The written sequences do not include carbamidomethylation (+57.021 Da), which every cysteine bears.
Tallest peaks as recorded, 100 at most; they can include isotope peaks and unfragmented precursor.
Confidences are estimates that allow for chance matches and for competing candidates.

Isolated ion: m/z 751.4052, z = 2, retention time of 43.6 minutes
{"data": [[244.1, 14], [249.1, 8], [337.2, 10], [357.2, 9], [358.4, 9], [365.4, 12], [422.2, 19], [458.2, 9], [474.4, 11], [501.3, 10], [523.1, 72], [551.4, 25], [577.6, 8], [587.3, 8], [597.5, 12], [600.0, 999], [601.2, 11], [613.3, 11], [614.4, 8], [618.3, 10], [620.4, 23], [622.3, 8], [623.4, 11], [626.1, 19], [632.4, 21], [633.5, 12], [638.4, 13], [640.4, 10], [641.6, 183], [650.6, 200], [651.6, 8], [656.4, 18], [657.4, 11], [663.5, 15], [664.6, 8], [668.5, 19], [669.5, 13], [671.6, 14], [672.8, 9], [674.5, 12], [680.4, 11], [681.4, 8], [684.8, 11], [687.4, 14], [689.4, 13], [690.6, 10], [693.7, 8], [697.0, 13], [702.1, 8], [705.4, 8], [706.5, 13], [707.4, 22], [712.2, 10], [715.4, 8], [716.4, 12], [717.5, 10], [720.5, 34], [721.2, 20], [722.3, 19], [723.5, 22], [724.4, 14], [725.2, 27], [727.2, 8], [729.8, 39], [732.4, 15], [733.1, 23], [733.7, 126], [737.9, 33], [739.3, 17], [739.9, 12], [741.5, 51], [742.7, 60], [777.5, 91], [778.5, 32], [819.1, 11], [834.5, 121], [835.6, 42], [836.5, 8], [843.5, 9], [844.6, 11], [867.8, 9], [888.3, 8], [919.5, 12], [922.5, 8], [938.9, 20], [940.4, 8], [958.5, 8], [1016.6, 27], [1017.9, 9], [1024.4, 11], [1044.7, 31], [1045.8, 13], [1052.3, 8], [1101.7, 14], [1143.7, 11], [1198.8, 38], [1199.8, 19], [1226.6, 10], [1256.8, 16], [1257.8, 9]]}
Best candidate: TTTPGPIGPPGPQGPK
Reliability: 0.99
PTMs: none
Elemental formula: C67H108N18O21
Mass error: +1.5 ppm
Matched intensity: 61%
Protein's organism: Grouper iridovirus
Measured neutral mass: 1500.796 Da
Order not fixed by the main ion series: P6-I7, P9-K16
Peak identities:
ion	m/z
y13²⁺	600.0
y14²⁺	650.6
y14-H2O²⁺	641.6
y9	834.5
y8	777.5
y11²⁺	523.1
precursor-H2O²⁺	742.7
y9+i	835.6
y13	1198.8
y8+i	778.5
y11	1044.7
y12²⁺	551.4
b8-H2O	707.4
y13+i	1199.8
y11+i	1045.8

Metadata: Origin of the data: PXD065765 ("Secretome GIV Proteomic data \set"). This one is from Grouper iridovirus. Grouper kidney cells infected with GIV (MOI 0.1, 24 h); supernatant filtered through 0.1 µm, concentrated on 3 kDa centrifugal filters, trypsin digested; label-free LC-MS/MS on LTQ Orbitrap Velos. Recorded for this sample: strain: grouper kidney (GK) cell line; material: culture supernatant (secretome); treatment: Grouper iridovirus infection; dose: MOI 0.1; time: 24 hours post infection; extract: 0.1 µm filtered, 3 kDa concentrated supernatant proteins. Peptides were generated by digestion with trypsin. Peptides were fragmented with CID and the spectra were recorded on LTQ Orbitrap Velos. The fragment scans are low resolution (about ±0.5 m/z).